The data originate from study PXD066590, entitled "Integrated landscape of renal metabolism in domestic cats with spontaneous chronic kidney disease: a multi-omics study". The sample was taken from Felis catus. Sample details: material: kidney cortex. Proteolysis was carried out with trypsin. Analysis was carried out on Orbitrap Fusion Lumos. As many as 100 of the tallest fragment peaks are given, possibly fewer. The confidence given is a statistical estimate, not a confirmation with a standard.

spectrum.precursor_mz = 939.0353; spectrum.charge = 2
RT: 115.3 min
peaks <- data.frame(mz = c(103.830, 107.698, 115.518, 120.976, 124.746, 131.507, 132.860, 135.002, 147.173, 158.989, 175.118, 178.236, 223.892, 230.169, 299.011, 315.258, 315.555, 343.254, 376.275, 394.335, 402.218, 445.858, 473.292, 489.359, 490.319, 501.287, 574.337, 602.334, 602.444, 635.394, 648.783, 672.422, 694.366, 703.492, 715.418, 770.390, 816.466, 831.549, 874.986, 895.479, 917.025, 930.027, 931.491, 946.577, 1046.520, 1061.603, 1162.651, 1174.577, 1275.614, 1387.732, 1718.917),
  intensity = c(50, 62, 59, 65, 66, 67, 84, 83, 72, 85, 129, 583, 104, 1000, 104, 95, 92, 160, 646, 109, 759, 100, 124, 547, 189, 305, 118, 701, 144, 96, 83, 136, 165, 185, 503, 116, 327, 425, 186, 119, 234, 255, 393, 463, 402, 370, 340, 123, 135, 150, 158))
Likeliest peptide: (+229.16)-GDVTITN(+0.98)DGATILK(+229.16)
Assignment confidence: 99%
Molecular formula: C76[13C]8H143N17[15N]2O28
Mass error: +0.1 ppm
Backbone bonds with an ion: 11 of 13
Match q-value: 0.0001
Order taken from the database: G1-D2, G9-A10
Marked peaks: whole tag = 230.169; y1 = 376.275; b2 = 402.218; a3 = 473.292; y2 = 489.359; b3 = 501.287; a4 = 574.337; b4 = 602.334; y3 = 602.444; y4 = 703.492; b5 = 715.418; b6 = 816.466; y6 = 831.549; prec-H2O++ = 930.027; b7 = 931.491; y7 = 946.577; b8 = 1046.520; y8 = 1061.603; y9 = 1162.651; b10 = 1174.577; b11 = 1275.614